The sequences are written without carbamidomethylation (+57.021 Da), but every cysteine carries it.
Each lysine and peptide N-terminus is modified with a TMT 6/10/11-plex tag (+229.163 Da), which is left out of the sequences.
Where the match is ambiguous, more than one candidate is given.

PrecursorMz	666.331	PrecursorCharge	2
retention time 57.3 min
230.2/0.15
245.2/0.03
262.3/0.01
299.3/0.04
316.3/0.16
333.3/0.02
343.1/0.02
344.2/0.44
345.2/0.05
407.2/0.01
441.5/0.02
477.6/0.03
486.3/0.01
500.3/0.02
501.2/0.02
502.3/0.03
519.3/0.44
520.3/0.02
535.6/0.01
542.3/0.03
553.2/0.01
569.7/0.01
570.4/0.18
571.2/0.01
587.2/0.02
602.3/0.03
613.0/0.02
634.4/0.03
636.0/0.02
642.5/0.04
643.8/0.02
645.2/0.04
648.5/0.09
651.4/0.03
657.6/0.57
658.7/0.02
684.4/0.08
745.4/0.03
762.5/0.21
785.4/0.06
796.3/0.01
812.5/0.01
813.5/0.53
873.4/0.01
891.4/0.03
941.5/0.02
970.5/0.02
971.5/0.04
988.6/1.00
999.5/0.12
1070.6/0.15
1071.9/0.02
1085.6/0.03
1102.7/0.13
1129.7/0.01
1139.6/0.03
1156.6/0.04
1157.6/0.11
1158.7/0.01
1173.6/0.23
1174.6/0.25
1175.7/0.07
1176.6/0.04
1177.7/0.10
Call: NPENEWASR [99%]
Modifications: only the fixed ones | Theoretical neutral mass: 1330.6469 Da | Share of listed intensity explained: 72% | Backbone bonds with an ion: 8 of 8 | Protein match: Stromal cell-derived factor 2 (PAPYR_3825, A0ABQ8UPZ2) | Protein's organism: Paratrimastix pyriformis
Assigned peaks: y2-NH3 at 245.2, a1 at 316.3, y3 at 333.3, b1 at 344.2, y4-H2O at 501.2, y4-NH3 at 502.3, y4 at 519.3, y4 isotope at 520.3, a3 at 542.3, b3 at 570.4, b3 isotope at 571.2, y5 at 648.5, prec-H2O 2+ at 657.6, b4 at 684.4, y6-NH3 at 745.4, y6 at 762.5, a5 at 785.4, b5 at 813.5, y7 at 891.4, y8-H2O at 970.5, y8 at 988.6, b6 at 999.5, b7 at 1070.6, b8-H2O at 1139.6, b8 at 1157.6, b8 isotope at 1158.7

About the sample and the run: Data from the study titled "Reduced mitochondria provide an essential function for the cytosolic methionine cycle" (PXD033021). This one is from Paratrimastix pyriformis. Experimental condition: material: cells; tmt channels: differential centrifugation subcellular fractions (LOPIT). The digest was prepared with trypsin. The instrument was Orbitrap Fusion, and the fragmentation method was CID. Fragments were measured at unit resolution, so match them within 0.5 m/z.